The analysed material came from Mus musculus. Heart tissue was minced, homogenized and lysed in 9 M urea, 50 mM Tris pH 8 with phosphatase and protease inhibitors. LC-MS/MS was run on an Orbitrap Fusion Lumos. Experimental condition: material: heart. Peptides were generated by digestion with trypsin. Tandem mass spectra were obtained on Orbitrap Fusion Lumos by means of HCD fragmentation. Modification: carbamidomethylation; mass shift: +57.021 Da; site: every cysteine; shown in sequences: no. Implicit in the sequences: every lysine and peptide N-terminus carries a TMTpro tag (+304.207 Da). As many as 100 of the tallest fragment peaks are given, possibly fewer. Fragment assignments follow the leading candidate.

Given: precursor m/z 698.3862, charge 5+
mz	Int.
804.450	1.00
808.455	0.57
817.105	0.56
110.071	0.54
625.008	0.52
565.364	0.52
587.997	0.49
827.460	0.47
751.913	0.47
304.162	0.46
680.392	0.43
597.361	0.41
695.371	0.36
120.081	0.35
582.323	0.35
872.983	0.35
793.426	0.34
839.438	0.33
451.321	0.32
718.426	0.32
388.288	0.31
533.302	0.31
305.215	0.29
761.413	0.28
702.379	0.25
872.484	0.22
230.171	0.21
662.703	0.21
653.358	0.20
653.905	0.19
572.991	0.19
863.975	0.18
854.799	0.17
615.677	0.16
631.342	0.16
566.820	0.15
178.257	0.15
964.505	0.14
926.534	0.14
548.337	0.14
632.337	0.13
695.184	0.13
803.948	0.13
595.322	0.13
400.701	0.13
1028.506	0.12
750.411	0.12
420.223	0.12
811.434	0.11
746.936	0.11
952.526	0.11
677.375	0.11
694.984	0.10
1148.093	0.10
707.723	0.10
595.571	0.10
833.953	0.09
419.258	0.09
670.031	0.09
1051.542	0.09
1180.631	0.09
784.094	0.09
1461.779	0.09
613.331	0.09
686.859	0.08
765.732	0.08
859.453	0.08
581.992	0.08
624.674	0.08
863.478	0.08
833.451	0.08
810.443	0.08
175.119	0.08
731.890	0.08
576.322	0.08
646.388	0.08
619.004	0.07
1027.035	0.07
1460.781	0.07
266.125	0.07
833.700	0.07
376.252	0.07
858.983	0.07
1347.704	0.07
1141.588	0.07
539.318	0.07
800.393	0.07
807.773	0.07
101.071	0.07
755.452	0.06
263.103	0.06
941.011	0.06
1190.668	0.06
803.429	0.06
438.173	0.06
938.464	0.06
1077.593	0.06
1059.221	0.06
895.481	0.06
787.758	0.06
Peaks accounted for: no ion series assigned
Proposed sequence: no reliable match